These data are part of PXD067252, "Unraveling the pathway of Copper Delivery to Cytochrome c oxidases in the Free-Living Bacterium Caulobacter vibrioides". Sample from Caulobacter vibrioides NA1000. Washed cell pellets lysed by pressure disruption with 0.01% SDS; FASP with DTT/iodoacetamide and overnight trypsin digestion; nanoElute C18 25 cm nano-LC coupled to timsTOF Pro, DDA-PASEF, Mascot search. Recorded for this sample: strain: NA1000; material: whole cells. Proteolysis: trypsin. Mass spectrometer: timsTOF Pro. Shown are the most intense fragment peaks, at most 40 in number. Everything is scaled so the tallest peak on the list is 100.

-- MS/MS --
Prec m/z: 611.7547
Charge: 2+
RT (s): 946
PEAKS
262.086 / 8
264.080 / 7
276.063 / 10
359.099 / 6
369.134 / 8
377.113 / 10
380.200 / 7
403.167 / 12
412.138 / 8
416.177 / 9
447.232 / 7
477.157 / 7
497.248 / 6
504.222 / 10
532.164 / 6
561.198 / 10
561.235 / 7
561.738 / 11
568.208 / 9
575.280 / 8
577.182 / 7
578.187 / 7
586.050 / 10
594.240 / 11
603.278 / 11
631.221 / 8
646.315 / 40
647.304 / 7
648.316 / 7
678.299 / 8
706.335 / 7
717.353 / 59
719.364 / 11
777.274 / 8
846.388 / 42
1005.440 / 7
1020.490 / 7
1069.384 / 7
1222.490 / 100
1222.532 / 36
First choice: TN(+0.98)C(+57.02)EAAEEAAR
Assignment confidence: very high, 99%
PTMs: deamidation on N2 and carbamidomethylation on C3
Molecular formula: C46H75N15O22S
Calculated mass: 1221.4932 Da
Error: +1.4 ppm
From protein: Ribonuclease E (rne, A0A0H3CAR6)
Peak assignments:
| m/z | ion |
|---|---|
| 575.28 | y5 |
| 646.32 | y6 |
| 717.35 | y7 |
| 846.39 | y8 |
| 561.24 | y10++ |
| 377.11 | b3 |
| 577.18 | b5 |
| 777.27 | b7 |
| 359.10 | b3-H2O |